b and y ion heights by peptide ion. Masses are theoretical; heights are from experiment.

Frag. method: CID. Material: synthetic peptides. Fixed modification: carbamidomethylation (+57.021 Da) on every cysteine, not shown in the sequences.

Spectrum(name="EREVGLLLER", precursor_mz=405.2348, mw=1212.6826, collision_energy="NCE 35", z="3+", ions=[
    (175.119,3,"y1"),
    (209.126,12,"y3^2"),
    (257.635,1,"b4^2"),
    (265.668,50,"y4^2"),
    (286.145,3,"b5^2"),
    (286.151,3,"b2"),
    (304.162,32,"y2"),
    (322.211,9,"y5^2"),
    (342.687,29,"b6^2"),
    (350.721,4,"y6^2"),
    (399.229,21,"b7^2"),
    (400.255,1,"y7^2"),
    (415.194,1,"b3"),
    (417.246,100,"y3"),
    (455.771,25,"b8^2"),
    (464.777,1,"y8^2"),
    (514.262,3,"b4"),
    (520.293,3,"b9^2"),
    (530.330,39,"y4"),
    (542.827,1,"y9^2"),
    (571.283,7,"b5"),
    (643.414,2,"y5"),
    (684.367,29,"b6"),
    (700.435,1,"y6"),
    (797.452,6,"b7"),
    (799.504,1,"y7")
])

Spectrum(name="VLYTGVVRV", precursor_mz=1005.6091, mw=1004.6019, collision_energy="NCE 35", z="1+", ions=[
    (373.256,1,"y3"),
    (376.223,2,"b3"),
    (472.324,1,"y4"),
    (477.271,1,"b4"),
    (529.346,1,"y5"),
    (534.292,3,"b5"),
    (630.393,1,"y6"),
    (633.361,5,"b6"),
    (732.429,2,"b7"),
    (793.457,1,"y7"),
    (888.530,13,"b8"),
    (906.541,100,"y8")
])

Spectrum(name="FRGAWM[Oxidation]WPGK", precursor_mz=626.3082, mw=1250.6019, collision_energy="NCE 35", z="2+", ions=[
    (204.134,6,"y2"),
    (301.187,79,"y3"),
    (304.177,7,"b2"),
    (309.661,1,"b5^2"),
    (317.655,1,"y5^2"),
    (361.198,1,"b3"),
    (383.179,2,"b6^2"),
    (410.694,1,"y6^2"),
    (432.235,5,"b4"),
    (446.213,1,"y7^2"),
    (476.218,4,"b7^2"),
    (487.266,20,"y4"),
    (524.745,6,"b8^2"),
    (552.774,9,"y9^2"),
    (553.255,9,"b9^2"),
    (618.315,31,"b5"),
    (634.302,2,"y5"),
    (765.350,31,"b6"),
    (820.381,5,"y6"),
    (891.418,1,"y7"),
    (948.440,17,"y8"),
    (951.429,100,"b7"),
    (1048.482,1,"b8"),
    (1104.541,2,"y9"),
    (1105.504,16,"b9")
])